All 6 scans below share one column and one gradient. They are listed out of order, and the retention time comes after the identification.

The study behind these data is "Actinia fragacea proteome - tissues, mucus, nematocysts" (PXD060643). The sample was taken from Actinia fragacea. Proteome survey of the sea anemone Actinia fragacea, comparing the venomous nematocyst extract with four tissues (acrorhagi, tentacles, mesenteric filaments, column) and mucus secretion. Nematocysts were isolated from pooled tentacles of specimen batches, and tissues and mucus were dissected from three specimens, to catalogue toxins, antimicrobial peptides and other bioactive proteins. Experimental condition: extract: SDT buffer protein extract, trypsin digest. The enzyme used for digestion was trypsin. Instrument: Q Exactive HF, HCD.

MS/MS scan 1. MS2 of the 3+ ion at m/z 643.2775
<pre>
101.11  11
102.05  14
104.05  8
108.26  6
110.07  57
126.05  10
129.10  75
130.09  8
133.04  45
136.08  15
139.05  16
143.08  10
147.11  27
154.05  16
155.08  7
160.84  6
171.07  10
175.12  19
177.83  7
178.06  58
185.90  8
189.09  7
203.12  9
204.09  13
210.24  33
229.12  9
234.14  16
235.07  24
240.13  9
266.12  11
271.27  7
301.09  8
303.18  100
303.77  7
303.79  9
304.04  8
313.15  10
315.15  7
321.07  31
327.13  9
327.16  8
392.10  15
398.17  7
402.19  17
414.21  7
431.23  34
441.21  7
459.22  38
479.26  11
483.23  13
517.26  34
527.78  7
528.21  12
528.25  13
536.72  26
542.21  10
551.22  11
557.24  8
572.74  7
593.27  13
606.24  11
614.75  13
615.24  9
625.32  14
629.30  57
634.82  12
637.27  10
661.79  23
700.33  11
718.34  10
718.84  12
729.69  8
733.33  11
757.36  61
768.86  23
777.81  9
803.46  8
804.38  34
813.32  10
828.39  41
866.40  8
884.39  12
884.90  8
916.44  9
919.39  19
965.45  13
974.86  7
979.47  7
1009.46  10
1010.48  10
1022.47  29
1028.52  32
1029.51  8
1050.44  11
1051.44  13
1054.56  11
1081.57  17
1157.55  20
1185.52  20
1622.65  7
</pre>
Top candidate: C[+57.0215]C[+57.0215]ATLHYGHAGAPNDQR
Chance of being right: 99%
Interpreted peaks:
303.18,y2
757.36,y7
110.07,immonium H
629.30,y5
133.04,a1
828.39,y8
804.38,y15^2
321.07,b2
1022.47,y10
661.79,y12^2
768.86,y14^2
1185.52,y11
175.12,y1
392.10,b3
136.08,immonium Y
614.75,b11^2
483.23,y9^2
593.27,y11^2
965.45,y9
884.39,y16^2
718.84,y13^2 13C
606.24,b5
700.33,y6
266.12,int GHA
718.34,y13^2
813.32,b15^2
637.27,p-H2O^3
327.13,int PND
315.15,y5^2
398.17,int APND
Apparently also in the isolation window: SM[+15.9949]MGETDPADSK/2 at m/z 642.76, with y1 147.11, y2 234.14, b2 235.07, y5 517.26, y7 733.33, y9 919.39, y10 1050.44
RT (min): 14.6

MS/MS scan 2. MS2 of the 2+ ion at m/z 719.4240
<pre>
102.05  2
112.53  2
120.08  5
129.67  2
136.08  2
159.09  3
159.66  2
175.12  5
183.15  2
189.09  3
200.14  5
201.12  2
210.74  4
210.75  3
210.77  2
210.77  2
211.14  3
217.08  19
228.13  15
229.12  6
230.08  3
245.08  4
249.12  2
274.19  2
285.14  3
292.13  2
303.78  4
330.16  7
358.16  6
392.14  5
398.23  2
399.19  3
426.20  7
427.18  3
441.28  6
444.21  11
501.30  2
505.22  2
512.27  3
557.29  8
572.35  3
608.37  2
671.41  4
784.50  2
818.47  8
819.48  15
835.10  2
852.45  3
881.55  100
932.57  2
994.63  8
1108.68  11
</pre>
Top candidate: SEINLPIVNALVR
Chance of being right: 99%
Interpreted peaks:
881.55,y8
217.08,b2
228.13,int IN
1108.68,y10
444.21,b4
557.29,b5
994.63,y9
330.16,b3
426.20,b4-H2O
441.28,y8^2
175.12,y1
200.14,int IN-CO
671.41,y6
211.14,int LP
572.35,y5
189.09,a2
427.18,b4-NH3
274.19,y2
784.50,y7
608.37,int PIVNAL
102.05,immonium E
183.15,int LP-CO
RT (min): 73.6

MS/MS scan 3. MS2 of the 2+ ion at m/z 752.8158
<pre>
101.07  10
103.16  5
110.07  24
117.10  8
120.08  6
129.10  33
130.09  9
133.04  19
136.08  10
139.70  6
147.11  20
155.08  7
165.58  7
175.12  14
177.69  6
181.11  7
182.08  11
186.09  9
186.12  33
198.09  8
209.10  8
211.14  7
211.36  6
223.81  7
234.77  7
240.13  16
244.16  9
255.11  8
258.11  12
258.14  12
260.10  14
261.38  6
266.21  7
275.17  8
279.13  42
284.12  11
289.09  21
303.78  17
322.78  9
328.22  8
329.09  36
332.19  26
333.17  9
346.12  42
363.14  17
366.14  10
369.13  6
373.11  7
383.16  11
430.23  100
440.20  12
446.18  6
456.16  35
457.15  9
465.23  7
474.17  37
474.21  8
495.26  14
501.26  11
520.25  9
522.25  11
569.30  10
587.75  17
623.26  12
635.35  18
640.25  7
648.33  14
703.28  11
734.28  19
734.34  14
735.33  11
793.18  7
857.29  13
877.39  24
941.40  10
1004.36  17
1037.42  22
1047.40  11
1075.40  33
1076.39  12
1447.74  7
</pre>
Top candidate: VC[+57.0215]AHC[+57.0215]GGDFAPGEK
Chance of being right: 99%
Interpreted peaks:
430.23,y4
1075.40,b10
129.10,y1-H2O
877.39,y9
110.07,immonium H
1037.42,y10
147.11,y1
133.04,immonium C(cam)
1004.36,b9
587.75,y11^2
648.33,y6
260.10,b2
857.29,b8
623.26,y12^2
258.14,y2-H2O
284.12,int PGE
501.26,y5
703.28,y13^2
1047.40,a10
333.17,y3
130.09,y1-NH3
369.13,int C[+57.0215]AH
120.08,immonium F
RT (min): 15.4

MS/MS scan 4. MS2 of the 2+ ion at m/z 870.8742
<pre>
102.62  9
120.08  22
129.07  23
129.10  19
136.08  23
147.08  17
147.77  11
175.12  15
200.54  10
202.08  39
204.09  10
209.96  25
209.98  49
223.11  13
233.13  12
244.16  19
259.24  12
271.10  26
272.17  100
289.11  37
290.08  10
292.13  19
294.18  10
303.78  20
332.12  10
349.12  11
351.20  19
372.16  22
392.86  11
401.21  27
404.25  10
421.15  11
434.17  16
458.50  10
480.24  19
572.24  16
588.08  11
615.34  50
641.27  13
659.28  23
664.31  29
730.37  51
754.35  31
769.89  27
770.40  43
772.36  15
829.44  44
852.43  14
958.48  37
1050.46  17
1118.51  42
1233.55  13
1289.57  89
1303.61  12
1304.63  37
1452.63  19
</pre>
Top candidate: SNSYGNC[+57.0215]EVDTIEPR
Chance of being right: 99%
Interpreted peaks:
272.17,y2
1289.57,y11
730.37,y6
615.34,y5
829.44,y7
1118.51,y9
202.08,b2
289.11,b3
958.48,y8
401.21,y3
271.10,b3-H2O
136.08,immonium Y
1452.63,y12
434.17,b4-H2O
175.12,y1
290.08,int C[+57.0215]E
RT (min): 33.1

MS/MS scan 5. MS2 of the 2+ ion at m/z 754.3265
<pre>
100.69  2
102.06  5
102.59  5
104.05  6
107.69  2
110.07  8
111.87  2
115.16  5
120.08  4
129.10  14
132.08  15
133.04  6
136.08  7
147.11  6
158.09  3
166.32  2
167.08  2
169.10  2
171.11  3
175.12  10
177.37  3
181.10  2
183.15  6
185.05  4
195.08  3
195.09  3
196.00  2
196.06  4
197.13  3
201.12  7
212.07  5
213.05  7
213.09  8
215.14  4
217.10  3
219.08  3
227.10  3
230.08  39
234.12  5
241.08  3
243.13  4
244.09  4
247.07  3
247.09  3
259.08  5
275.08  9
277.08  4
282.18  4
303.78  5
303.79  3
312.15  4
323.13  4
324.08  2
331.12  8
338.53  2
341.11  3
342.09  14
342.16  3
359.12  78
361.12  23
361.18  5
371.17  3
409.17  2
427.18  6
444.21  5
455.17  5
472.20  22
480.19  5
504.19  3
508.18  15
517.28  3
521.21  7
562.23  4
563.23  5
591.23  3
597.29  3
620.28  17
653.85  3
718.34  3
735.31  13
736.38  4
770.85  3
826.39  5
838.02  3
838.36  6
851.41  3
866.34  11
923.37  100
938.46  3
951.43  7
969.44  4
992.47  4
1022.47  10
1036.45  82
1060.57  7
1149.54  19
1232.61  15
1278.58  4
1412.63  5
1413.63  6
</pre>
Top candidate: DNEIIGMDVC[+57.0215]GER
Chance of being right: 99%
Interpreted peaks:
923.37,y8
1036.45,y9
359.12,b3
230.08,b2
472.20,b4
1149.54,y10
620.28,y5
342.09,b3-NH3
735.31,y6
866.34,y7
175.12,y1
331.12,a3
521.21,y4
213.05,b2-NH3
133.04,immonium C(cam)
104.05,immonium M
455.17,b4-NH3
444.21,a4
102.06,immonium E
361.18,y3
212.07,b2-H2O
244.09,int NE
215.14,int EI-CO
1278.58,y11
243.13,int EI
969.44,b9-H2O
247.07,int MD
341.11,b3-H2O
158.09,y1-NH3
219.08,int MD-CO
504.19,y4-NH3
171.11,int IG
RT (min): 47.8

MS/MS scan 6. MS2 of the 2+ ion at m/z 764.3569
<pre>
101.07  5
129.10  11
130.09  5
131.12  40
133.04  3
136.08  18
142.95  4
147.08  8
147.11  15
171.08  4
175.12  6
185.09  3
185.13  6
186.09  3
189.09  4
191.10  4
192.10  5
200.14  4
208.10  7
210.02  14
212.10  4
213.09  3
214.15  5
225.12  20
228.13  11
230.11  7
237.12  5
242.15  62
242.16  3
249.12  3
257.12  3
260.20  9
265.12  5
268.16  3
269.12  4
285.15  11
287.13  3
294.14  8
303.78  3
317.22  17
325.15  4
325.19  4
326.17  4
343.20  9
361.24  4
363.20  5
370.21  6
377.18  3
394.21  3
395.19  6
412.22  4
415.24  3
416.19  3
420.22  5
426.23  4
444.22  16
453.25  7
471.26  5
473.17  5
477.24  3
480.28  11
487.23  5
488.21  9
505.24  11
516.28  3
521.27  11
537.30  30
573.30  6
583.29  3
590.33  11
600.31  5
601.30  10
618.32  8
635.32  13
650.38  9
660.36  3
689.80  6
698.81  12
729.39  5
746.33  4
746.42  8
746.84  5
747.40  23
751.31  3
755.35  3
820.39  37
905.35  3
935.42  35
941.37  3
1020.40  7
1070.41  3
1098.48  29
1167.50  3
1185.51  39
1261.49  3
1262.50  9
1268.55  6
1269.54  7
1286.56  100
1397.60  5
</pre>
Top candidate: IQTSYDGQNC[+57.0215]TLK
Chance of being right: 99%
Interpreted peaks:
1286.56,y11
242.15,b2
1185.51,y10
820.39,y7
935.42,y8
1098.48,y9
225.12,b2-NH3
136.08,immonium Y
147.11,y1
635.32,y5
698.81,y12-H2O^2
521.27,y4
129.10,y1-H2O
343.20,b3
260.20,y2
1269.54,y11-NH3
230.11,int QT
1268.55,y11-H2O
1397.60,y12-NH3
101.07,immonium Q
130.09,y1-NH3
214.15,a2
326.17,b3-NH3
325.19,b3-H2O
171.08,int TS-H2O
212.10,int QT-H2O
361.24,y3
189.09,int TS
412.22,b4-H2O
186.09,int GQ
1167.50,y10-H2O
133.04,immonium C(cam)
755.35,p-H2O^2
RT (min): 25.5